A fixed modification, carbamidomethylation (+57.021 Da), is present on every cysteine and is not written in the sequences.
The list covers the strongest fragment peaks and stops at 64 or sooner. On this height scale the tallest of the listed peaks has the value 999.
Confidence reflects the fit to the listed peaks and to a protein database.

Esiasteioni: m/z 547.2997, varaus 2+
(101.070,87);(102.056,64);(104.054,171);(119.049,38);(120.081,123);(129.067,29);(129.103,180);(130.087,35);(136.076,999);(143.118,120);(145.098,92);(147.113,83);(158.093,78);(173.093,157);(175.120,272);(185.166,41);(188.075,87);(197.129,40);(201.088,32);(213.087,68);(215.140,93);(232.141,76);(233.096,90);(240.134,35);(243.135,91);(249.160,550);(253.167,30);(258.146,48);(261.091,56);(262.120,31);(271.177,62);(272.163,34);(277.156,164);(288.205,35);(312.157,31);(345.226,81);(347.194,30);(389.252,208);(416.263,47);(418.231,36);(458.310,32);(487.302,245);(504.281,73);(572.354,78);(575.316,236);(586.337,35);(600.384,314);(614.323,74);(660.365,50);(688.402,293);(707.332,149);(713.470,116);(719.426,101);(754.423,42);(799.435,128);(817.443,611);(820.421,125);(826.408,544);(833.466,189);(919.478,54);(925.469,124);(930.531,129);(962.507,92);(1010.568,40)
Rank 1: YLELADTIR
P(correct): 0.99
PTMs: none; Theoretical neutral mass: 1092.5815 Da; Precursor error: +3.0 ppm; Intensity explained: 49%; Bond coverage: 8 of 8; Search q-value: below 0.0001; Order not shown by the fragments: none
Annotated peaks:
(101.070,87) (?);(102.056,64) (imm. E);(104.054,171) (?);(119.049,38) (?);(120.081,123) (?);(129.067,29) (?);(129.103,180) (?);(130.087,35) (?);(136.076,999) (imm. Y);(143.118,120) (?);(145.098,92) (?);(147.113,83) (?);(158.093,78) (y1-NH3);(173.093,157) (?);(175.120,272) (y1);(185.166,41) (?);(188.075,87) (?);(197.129,40) (int(TI-H2O));(201.088,32) (?);(213.087,68) (?);(215.140,93) (int(TI));(232.141,76) (?);(233.096,90) (?);(240.134,35) (?);(243.135,91) (int(LE));(249.160,550) (a2);(253.167,30) (?);(258.146,48) (?);(261.091,56) (?);(262.120,31) (?);(271.177,62) (y2-NH3);(272.163,34) (?);(277.156,164) (b2);(288.205,35) (y2);(312.157,31) (?);(345.226,81) (?);(347.194,30) (?);(389.252,208) (y3);(416.263,47) (?);(418.231,36) (?);(458.310,32) (?);(487.302,245) (?);(504.281,73) (y4);(572.354,78) (?);(575.316,236) (y5);(586.337,35) (?);(600.384,314) (?);(614.323,74) (?);(660.365,50) (?);(688.402,293) (y6);(707.332,149) (?);(713.470,116) (?);(719.426,101) (?);(754.423,42) (?);(799.435,128) (y7-H2O);(817.443,611) (y7);(820.421,125) (?);(826.408,544) (?);(833.466,189) (?);(919.478,54) (b8);(925.469,124) (?);(930.531,129) (y8);(962.507,92) (?);(1010.568,40) (?)
Probably mixed in: MENFNLIGR/2 at m/z 547.28, with 232.141 is y2; 261.091 is b2; 345.226 is y3; 458.310 is y4; 572.354 is y5; 719.426 is y6; 833.466 is y7; 962.507 is y8

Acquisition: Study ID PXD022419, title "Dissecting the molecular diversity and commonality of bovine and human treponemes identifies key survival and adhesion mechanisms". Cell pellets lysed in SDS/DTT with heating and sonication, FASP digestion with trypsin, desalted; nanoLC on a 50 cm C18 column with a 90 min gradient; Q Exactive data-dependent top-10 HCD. Sample details: material: cell pellet. Proteins were cut into peptides with trypsin. MS instrument: Q Exactive.